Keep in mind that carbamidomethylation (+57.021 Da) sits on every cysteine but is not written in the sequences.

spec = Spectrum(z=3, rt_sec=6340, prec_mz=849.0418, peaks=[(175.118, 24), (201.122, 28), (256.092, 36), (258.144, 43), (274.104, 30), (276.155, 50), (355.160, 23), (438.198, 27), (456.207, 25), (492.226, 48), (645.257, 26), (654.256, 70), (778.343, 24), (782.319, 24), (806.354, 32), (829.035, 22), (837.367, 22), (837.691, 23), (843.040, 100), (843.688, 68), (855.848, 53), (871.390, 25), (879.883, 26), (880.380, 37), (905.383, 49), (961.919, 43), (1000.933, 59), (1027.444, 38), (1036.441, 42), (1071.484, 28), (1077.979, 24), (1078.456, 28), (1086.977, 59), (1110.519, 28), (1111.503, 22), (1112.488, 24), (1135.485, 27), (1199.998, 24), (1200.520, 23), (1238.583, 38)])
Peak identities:
- internal VT, 201.122
- b3-H2O, 256.092
- y2-H2O, 258.144
- b3, 274.104
- y2, 276.155
- b4-H2O, 355.160
- b5-H2O, 456.207
- y4, 492.226
- precursor-H2O+++, 843.040
- y17++, 879.883
- y17++ 13C, 880.380
- y20++, 1000.933
- y21-H2O++, 1027.444
- y21++, 1036.441
- y22-H2O++, 1077.979
- y22-NH3++, 1078.456
- y22++, 1086.977
Shortlist:
1. EGSVTAGNAPGVNDGAGAFVLMSEEK with a calcium ion in place of two protons (+37.947 Da) (unlocalised) (prob. 40%)
Neutral mass: 2544.104 Da

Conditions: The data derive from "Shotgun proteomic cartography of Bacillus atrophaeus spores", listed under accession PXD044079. This sample is of Bacillus atrophaeus ATCC 9372 origin. Conditions of this sample: strain: ATCC 9372; material: spores; extract: SDS-PAGE single band, trypsin digest. The protease here was trypsin. Analysis was carried out on Q Exactive HF.